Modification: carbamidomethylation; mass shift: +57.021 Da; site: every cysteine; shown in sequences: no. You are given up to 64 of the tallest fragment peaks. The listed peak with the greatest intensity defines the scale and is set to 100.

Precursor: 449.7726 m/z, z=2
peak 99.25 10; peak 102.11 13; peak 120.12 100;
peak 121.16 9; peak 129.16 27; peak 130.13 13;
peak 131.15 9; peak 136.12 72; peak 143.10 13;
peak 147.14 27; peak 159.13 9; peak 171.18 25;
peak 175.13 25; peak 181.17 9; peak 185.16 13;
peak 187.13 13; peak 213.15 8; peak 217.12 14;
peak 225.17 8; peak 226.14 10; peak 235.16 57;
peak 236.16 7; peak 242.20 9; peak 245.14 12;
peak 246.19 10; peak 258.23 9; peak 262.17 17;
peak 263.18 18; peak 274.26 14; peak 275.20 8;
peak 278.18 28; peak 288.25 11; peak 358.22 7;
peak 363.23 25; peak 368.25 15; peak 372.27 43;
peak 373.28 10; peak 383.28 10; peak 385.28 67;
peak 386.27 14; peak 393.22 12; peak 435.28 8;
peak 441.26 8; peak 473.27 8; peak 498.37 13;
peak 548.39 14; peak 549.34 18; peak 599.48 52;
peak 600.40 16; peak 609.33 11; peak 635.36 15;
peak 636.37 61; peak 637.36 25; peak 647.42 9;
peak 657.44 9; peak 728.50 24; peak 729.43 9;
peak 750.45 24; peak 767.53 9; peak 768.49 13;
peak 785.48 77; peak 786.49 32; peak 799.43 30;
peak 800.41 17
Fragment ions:
143.10 a2
171.18 b2
175.13 y1
288.25 y2
368.25 y3-NH3
383.28 b4-H2O
385.28 y3
386.27 y3 M+1
393.22 y7(2+)
498.37 y4
599.48 y5
600.40 y5 M+1
728.50 y6
729.43 y6 M+1
767.53 y7-H2O
768.49 y7-NH3
785.48 y7
786.49 y7 M+1
Peptide matches:
#1 LGETIPIR - near certain, 99%
Modified residues: none | Theoretical neutral mass: 897.5284 Da | Explained intensity: 33% | Backbone bonds with an ion: 7 of 7 | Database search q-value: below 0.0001 | From protein: Three-Cys-motif partner protein TcmP (Nmar_1159, A9A5Q0) | Residues: 250-257 | Protein's organism: Nitrosopumilus maritimus | Precursor neutral mass: 897.531 Da | Stretches of unproven order: none

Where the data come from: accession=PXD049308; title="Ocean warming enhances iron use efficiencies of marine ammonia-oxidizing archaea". Organism: Nitrosopumilus maritimus SCM1. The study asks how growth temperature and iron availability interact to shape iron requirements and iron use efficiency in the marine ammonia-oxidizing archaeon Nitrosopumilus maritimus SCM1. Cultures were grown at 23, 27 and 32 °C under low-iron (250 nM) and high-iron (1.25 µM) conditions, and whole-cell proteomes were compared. Sample conditions: strain: SCM1; material: whole cells; medium: trace metal clean medium with 1 mM ammonia. Digest: trypsin. Instrument for these spectra: Orbitrap Fusion. Fragment m/z values are accurate only to about 0.5.